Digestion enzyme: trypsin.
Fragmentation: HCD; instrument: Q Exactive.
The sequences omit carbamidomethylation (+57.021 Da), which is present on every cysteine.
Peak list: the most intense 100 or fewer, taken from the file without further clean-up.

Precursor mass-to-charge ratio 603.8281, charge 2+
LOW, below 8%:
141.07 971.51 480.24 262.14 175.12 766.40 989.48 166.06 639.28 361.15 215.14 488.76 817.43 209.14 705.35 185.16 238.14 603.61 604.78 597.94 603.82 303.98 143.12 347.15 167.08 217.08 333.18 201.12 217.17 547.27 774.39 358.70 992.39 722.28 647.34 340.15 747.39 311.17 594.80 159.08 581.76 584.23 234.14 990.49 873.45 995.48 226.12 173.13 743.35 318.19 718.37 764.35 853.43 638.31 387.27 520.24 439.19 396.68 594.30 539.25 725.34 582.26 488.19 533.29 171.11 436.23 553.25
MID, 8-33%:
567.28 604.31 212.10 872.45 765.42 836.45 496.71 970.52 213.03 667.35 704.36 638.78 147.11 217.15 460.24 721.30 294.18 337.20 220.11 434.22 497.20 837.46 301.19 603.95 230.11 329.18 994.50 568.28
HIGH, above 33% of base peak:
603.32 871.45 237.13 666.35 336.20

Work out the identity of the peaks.
y1 (147.11); y2 (234.14); y4 (460.24); y5 (547.27); y8 (774.39); y9 (871.45); y9++ (436.23); y10 (970.52); b2 (237.13); b3 (336.20); y9-H2O (853.43); b3-H2O (318.19); a2 (209.14); parent++ (603.82); PGG internal (212.10); VPGG internal (311.17); b2 M+1 (238.14); b3 M+1 (337.20); y9 M+1 (872.45); y9 M+2 (873.45); y10 M+1 (971.51)

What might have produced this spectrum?
VHVPGGLSPESK
Assignment confidence: confident, 99%